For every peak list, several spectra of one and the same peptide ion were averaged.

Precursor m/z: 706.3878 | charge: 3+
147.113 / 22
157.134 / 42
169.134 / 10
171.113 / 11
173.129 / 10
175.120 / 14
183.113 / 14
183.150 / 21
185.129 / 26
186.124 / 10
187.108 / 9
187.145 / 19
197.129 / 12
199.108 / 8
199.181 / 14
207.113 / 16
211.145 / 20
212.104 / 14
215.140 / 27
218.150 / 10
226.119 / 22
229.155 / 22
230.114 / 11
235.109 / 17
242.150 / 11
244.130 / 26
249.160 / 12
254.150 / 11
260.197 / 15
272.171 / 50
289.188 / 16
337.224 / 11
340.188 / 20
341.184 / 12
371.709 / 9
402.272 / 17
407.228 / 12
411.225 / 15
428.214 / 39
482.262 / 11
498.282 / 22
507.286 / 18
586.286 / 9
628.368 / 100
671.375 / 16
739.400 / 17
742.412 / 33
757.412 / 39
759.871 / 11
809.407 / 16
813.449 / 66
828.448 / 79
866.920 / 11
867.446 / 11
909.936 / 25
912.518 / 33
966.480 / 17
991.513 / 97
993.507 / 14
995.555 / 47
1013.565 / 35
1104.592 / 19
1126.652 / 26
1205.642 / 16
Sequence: KVGGSLEAAVTLYAEPELAAK (almost certain)
Modifications: none | Chemical formula: C95H157N23O31 | Calculated mass: 2116.1416 Da | Matched intensity: 68% | Cleavages seen: 13 of 20
Peak assignments: 147.113 (y1) | 157.134 (internal LA-CO) | 171.113 (internal AV) | 185.129 (internal LA) | 187.145 (internal TL-CO) | 197.129 (internal TL-H2O) | 207.113 (internal YA-CO) | 211.145 (b2-NH3) | 215.140 (internal TL) | 218.150 (y2) | 235.109 (internal YA) | 242.150 (internal AAV) | 289.188 (y3) | 340.188 (internal PEL) | 371.709 (b8^2+) | 402.272 (y4) | 407.228 (b9^2+) | 411.225 (internal PELA) | 482.262 (internal PELAA) | 498.282 (b11-H2O^2+) | 507.286 (b11^2+) | 628.368 (y6) | 671.375 (b7) | 739.400 (y7-H2O) | 742.412 (b8) | 757.412 (y7) | 813.449 (b9) | 828.448 (y8) | 912.518 (b10) | 991.513 (y9) | 995.555 (b11-H2O) | 1013.565 (b11) | 1104.592 (y10) | 1126.652 (b12) | 1205.642 (y11)

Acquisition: The biological material was derived from Escherichia coli. The spectra were recorded with HCD fragmentation.